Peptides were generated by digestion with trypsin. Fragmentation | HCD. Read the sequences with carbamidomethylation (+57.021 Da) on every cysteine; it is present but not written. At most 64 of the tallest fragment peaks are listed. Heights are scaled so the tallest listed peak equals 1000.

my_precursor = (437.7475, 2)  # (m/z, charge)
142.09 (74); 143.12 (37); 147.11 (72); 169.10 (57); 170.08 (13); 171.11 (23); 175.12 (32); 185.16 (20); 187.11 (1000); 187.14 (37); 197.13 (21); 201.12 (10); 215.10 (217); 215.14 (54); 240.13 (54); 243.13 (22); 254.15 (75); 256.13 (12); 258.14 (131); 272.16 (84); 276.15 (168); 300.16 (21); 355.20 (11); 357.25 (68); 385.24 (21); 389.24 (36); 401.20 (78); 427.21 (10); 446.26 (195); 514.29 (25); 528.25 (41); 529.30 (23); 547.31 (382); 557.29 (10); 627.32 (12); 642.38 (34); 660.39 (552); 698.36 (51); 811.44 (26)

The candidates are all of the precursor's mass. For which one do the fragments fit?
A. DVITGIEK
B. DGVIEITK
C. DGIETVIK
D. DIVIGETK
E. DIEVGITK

A, peptide DVITGIEK. Matched b and y ions: 7 for A, 1 for B, 1 for C, 2 for D and 1 for E.

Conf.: 0.85
Alternatives: DVITGLEK: 0.10
Peak annotations (best match): int GI-CO = 143.12, y1 = 147.11, int GI = 171.11, a2 = 187.11, int IT-CO = 187.14, int IT-H2O = 197.13, b2 = 215.10, int IT = 215.14, int IE = 243.13, int ITG-H2O = 254.15, y2-H2O = 258.14, int ITG = 272.16, y2 = 276.15, int GIE = 300.16, int ITGI = 385.24, y3 = 389.24, int TGIE = 401.20, y4 = 446.26, y5-H2O = 529.30, y5 = 547.31, y6-H2O = 642.38, y6 = 660.39
Looks chimeric with: FPGTVIAVTHDR [z=3] - y1 = 175.12, y3 = 427.21, y4 = 528.25, y5 = 627.32, y6 = 698.36, y7 = 811.44